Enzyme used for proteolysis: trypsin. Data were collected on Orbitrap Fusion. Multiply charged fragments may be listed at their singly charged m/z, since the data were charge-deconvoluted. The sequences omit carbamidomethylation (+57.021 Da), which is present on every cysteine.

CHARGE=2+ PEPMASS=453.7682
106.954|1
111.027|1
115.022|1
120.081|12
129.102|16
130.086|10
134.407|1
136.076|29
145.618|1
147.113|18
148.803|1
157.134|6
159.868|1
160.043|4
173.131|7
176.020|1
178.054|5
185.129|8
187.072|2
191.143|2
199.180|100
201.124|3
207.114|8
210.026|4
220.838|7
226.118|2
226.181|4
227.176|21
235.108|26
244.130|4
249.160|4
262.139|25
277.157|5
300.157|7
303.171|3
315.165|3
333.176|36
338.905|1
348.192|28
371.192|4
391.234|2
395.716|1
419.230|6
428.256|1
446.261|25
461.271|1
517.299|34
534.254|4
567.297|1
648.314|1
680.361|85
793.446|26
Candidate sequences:
* ILYALADK 99%
PTMs: none | Chemical formula: C43H71N9O12 | Precursor mass error: -0.4 ppm | Intensity explained: 88% | Order not fixed by the main ion series: none
Fragment annotation: 129.10: y_1-H2O | 130.09: y_1-NH3 | 136.08: imm. Y | 147.11: y_1 | 157.13: internal AL-CO | 185.13: internal AL | 187.07: internal AD | 199.18: a_2 | 207.11: internal YA-CO | 227.18: b_2 | 235.11: internal YA | 244.13: y_2-H2O | 249.16: internal LY-CO | 262.14: y_2 | 277.16: internal LY | 300.16: internal LAD | 315.17: y_3-H2O | 333.18: y_3 | 348.19: internal LYA | 371.19: internal ALAD | 419.23: internal YALA | 428.26: y_4-H2O | 446.26: y_4 | 461.27: b_4 | 517.30: y_5 | 680.36: y_6 | 793.45: y_7